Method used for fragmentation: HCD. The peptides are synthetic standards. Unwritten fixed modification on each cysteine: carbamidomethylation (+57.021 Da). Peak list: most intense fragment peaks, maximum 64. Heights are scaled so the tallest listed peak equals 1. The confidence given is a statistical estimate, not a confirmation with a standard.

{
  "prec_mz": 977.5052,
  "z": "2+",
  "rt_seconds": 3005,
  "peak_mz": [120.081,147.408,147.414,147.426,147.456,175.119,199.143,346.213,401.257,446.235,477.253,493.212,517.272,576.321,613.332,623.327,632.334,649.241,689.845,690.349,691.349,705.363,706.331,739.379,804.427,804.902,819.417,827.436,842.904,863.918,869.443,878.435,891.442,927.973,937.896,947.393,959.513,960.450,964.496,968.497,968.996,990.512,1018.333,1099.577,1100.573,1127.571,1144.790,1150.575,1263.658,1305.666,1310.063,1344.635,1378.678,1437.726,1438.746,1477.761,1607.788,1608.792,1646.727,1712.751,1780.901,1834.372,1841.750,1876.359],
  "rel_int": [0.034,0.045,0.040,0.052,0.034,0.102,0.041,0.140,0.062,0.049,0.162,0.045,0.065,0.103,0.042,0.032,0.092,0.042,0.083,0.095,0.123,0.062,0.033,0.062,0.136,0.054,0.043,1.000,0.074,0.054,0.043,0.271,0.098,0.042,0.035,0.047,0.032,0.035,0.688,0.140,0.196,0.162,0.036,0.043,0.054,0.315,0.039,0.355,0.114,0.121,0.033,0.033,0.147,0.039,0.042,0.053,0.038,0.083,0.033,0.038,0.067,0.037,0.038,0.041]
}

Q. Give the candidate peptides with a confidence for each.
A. {"VVFMVDLWHPNVAAAER": "high, 99%"}

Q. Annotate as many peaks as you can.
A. 827.436 y8 | 964.496 y9 | 1150.575 y10 | 1127.571 b9 | 878.435 y15(2+) | 968.996 prec-17(2+) | 990.512 b8 | 477.253 b4 | 1378.678 y12 | 968.497 prec-18(2+) | 346.213 b3 | 804.427 b7 | 691.349 b6 | 1263.658 y11 | 576.321 b5 | 175.119 y1 | 690.349 y12(2+) iso1 | 632.334 y11(2+) | 1608.792 y14 | 689.845 y12(2+) | 517.272 y5 | 739.379 y13(2+) | 804.902 y14(2+) | 1100.573 a9 iso1 | 1477.761 y13 | 446.235 y4 | 493.212 FMVD internal | 1099.577 a9 | 927.973 y16(2+) | 199.143 b2 | 1437.726 b12 | 120.081 immonium F | 623.327 y11-18(2+)

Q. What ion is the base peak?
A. m/z 827.436: y8, the last 8 residues (PNVAAAER), charge 1+.